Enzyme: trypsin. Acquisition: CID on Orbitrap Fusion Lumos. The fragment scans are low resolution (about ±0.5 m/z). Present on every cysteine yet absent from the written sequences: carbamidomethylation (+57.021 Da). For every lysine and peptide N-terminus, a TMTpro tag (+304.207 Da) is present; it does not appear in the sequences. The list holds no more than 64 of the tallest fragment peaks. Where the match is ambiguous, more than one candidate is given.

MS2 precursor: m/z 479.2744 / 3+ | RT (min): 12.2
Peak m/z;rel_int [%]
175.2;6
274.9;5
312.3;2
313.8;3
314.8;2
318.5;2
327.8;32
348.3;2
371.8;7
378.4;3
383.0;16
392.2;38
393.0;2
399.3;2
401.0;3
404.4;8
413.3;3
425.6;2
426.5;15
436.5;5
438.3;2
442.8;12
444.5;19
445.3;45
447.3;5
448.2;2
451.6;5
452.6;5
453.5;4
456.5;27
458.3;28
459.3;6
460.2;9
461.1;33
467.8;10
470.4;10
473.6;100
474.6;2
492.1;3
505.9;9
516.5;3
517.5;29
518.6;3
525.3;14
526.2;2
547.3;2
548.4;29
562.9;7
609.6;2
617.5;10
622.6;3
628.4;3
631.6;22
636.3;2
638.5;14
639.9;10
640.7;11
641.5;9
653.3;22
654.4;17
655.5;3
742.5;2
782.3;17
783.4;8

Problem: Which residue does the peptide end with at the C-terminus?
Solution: Arginine (R)

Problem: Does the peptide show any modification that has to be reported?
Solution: The answer is no.

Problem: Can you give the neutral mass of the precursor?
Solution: Computed: 1434.801 Da. Method: (m/z − 1.00728) × 3.

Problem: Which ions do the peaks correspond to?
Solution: 175.2: y1; 525.3: y4; 653.3: y5; 782.3: y6; 460.2: y7^2; 456.5: b5^2; 505.9: b6^2; 562.9: b7^2; 631.6: b8^2; 392.2: b4^2 or y6^2; 473.6: prec-H2O^3; 526.2: y4 iso1

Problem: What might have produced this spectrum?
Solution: VIHEQVNHR - 0.99

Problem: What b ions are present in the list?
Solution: b5, b6, b7 and b8.

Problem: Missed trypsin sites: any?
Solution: None were missed.

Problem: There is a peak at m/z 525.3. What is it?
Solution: It is y4 at m/z 525.3: the last 4 residues (VNHR), charge 1+.